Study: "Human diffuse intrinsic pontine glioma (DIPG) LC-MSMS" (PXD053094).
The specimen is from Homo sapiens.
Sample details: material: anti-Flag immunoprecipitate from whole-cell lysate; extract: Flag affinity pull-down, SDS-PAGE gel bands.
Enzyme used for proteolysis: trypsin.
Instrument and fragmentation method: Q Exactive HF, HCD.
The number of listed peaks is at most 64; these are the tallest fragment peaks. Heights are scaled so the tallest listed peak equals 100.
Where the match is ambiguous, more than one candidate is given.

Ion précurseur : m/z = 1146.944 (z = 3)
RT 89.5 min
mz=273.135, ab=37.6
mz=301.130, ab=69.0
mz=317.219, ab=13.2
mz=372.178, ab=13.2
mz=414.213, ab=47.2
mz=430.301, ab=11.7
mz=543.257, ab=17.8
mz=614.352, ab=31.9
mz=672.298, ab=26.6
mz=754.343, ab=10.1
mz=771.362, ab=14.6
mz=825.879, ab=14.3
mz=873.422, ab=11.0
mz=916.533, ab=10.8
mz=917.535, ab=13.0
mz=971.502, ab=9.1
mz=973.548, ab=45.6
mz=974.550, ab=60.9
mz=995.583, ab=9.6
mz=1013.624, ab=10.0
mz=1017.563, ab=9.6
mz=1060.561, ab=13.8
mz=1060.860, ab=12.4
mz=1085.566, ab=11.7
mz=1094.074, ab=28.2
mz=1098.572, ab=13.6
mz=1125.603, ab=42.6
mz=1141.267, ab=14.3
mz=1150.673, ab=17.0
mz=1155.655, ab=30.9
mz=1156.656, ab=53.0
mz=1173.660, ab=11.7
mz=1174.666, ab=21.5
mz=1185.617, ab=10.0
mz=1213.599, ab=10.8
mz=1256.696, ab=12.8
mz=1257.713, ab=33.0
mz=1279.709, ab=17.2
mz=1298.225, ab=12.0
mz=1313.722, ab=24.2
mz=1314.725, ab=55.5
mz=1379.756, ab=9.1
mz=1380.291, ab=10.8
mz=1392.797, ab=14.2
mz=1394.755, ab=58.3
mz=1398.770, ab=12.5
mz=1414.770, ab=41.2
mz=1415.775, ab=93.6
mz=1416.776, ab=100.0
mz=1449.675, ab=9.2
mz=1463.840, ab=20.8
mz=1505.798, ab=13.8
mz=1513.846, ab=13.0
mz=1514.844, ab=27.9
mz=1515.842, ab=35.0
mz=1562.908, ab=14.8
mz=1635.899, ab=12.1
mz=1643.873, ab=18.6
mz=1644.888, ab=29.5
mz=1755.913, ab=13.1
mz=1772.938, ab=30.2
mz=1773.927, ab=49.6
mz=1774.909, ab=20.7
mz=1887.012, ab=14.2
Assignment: M[Oxidation]LEGPHYYTILDSGGIIVAIEHSSRPINVIK (confidence 0.90)
Modified residues: oxidation on M1 | Intensity explained: 14% | Backbone bonds with an ion: 10 of 30 | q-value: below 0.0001 | Taxon: Homo sapiens | Observed mass: 3437.810 Da
Annotated peaks:
825.879  b15 2+
873.422  b16-H2O 2+
995.583  y19 2+
1013.624  y9
1125.603  precursor-CH4SO 3+
1141.267  precursor-NH3 3+
1150.673  y10
1213.599  b22 2+
1279.709  y11
1298.225  y24 2+
1379.756  y25 2+
1392.797  y12
1449.675  b12
1463.840  y13
1562.908  y14